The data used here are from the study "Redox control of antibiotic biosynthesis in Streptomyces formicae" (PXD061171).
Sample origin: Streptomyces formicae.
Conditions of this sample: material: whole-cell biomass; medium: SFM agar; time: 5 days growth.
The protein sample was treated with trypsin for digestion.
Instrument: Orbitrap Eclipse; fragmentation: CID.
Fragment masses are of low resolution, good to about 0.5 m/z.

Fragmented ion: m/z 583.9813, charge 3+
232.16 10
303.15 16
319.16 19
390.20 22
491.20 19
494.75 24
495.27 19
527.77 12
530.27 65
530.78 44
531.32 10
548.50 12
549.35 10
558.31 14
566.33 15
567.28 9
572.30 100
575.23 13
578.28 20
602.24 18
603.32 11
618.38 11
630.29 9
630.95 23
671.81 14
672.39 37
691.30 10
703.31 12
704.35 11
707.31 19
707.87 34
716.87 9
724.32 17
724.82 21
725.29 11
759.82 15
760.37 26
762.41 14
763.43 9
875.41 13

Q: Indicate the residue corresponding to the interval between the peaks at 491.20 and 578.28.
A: Taking the difference yields 87.08, in agreement with serine (S), residue mass 87.03.

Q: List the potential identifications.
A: (+304.21)-TAPADDIALSTASGR [high]

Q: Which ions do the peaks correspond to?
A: 530.27 b8^2, 760.37 b5, 494.75 b7^2, 390.20 y4, 578.28 y6, 319.16 y3, 491.20 y5, 759.82 b13^2, 671.81 b11-H2O^2, 762.41 y8, 875.41 b6 or y9, 691.30 y7, 232.16 y2, 630.29 b10^2, 716.87 b12^2, 763.43 y8 iso1